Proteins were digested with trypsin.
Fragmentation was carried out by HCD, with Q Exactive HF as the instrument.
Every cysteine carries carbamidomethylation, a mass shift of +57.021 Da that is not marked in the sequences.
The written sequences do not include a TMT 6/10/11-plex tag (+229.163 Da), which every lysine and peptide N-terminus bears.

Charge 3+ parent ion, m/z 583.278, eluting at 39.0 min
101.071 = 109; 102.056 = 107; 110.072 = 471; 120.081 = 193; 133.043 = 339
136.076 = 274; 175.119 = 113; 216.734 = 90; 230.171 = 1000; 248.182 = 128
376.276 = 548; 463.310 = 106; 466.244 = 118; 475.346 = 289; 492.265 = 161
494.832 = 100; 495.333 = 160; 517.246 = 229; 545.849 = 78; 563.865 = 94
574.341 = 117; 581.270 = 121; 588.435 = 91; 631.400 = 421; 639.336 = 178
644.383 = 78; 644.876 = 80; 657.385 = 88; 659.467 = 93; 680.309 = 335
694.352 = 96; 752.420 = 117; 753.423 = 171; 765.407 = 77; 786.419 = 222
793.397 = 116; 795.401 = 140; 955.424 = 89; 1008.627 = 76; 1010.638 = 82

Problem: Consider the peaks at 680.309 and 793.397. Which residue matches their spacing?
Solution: Peak-to-peak difference 113.088; matches leucine or isoleucine (L/I), residue mass 113.084.

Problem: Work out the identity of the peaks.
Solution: {"intact tag": 230.171, "C(cam) immonium": 133.043, "b4": 680.309, "Y immonium": 136.076, "b3": 517.246, "y6": 795.401, "y4": 581.270, "y3": 466.244, "b5": 793.397, "y1": 175.119, "Q immonium": 101.071, "y5": 694.352, "y7": 955.424}

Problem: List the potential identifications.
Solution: N[+0.9840]GDYLCTLDYQR
Chance of being right: 95%
Other contenders: none close

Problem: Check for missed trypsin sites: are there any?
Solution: Zero missed sites.